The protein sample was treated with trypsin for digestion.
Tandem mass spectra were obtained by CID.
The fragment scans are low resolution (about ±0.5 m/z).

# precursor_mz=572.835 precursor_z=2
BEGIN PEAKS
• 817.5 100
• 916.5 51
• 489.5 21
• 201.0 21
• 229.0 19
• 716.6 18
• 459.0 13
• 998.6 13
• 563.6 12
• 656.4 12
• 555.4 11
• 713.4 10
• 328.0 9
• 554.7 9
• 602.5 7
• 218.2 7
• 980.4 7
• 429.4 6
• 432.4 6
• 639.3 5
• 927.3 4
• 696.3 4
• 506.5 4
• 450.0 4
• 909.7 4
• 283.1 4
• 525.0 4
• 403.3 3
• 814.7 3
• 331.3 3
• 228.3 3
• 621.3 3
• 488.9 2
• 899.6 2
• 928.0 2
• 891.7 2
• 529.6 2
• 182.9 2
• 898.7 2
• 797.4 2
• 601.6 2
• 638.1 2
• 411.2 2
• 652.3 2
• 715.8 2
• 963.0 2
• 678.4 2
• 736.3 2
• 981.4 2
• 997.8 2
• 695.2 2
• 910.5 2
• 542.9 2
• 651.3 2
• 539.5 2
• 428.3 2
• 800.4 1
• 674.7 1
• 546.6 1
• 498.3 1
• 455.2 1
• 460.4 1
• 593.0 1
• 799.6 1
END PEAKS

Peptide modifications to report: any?
No, none to report.

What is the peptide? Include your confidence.
DLVTNLGTIAK - 0.99

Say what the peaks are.
817.5 = y8, 916.5 = y9, 489.5 = y5, 201.0 = a2 or y2-NH3, 229.0 = b2, 716.6 = y7, 459.0 = y9^2, 998.6 = b10, 563.6 = precursor-H2O^2, 656.4 = b6, 713.4 = b7, 328.0 = b3, 602.5 = y6, 218.2 = y2, 429.4 = b4, 432.4 = y4, 639.3 = b6-NH3, 696.3 = b7-NH3, 909.7 = b9-H2O, 331.3 = y3, 898.7 = y9-H2O, 797.4 = b8-NH3

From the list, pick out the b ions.
b2, b3, b4, b6, b7 and b10.